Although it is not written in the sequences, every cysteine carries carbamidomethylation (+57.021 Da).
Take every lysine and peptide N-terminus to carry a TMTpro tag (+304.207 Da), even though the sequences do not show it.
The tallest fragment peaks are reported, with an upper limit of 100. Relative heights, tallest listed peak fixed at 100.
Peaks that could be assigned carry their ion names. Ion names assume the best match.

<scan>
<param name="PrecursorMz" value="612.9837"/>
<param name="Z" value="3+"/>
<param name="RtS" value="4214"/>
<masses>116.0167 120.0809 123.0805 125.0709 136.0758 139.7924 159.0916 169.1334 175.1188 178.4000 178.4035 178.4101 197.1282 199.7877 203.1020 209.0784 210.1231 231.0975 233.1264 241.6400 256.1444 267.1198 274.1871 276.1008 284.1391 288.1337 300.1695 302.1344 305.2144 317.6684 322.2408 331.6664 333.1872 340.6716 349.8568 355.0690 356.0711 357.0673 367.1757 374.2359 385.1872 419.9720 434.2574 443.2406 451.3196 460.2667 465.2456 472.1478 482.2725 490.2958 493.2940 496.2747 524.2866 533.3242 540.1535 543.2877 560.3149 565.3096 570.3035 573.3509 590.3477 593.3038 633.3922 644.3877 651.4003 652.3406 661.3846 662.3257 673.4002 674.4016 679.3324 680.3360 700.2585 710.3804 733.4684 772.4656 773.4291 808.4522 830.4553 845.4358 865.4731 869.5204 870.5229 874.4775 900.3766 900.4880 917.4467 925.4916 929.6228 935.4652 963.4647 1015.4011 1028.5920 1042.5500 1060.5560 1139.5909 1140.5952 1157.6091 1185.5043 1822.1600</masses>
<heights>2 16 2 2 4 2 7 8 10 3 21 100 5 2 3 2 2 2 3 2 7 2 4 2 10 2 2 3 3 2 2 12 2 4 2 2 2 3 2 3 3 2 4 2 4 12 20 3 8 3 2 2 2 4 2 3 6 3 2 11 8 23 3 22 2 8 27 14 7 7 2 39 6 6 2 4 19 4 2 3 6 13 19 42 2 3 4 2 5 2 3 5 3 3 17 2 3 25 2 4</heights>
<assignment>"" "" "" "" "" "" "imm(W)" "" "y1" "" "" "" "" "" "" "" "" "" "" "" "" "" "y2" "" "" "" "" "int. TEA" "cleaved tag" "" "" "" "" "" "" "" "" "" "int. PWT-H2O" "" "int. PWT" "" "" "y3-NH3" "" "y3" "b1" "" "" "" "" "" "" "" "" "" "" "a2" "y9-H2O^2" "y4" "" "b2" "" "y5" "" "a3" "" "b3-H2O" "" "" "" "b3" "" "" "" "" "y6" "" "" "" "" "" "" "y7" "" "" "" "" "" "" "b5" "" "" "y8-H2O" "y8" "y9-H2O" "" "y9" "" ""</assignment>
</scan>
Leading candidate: CQSPWTEALWVR [99%]
Formula: C77[13C]7H126N20[15N]2O22S
Calculated mass: 1835.9313 Da
Bonds covered: 11 of 11
Species: Homo sapiens
Precursor neutral mass: 1835.929 Da
Order not fixed by the main ion series: none

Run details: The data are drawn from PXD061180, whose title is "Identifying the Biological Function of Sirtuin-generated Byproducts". Material from Homo sapiens was analysed. The study asks whether O-acetyl-ADP-ribose, a byproduct of sirtuin deacetylation, and related metabolites bind proteins. HCT116 cell lysates were treated with water or each metabolite, heated over a temperature gradient, and the soluble proteome was quantified in one TMTpro multiplex using a proteome integral solubility (PISA) assay. The runs are basic reversed-phase fractions of that single multiplex. Conditions of this sample: strain: HCT116; material: cell lysate; extract: soluble fraction after 48-58 °C heat gradient; multiplexed treatments: water control, O-acetyl-ADP-ribose, ADP-ribose, nicotinamide, NAD, AMP (1 mM each). Digestion: trypsin. Fragmentation was carried out by HCD, with Orbitrap Fusion Lumos as the instrument.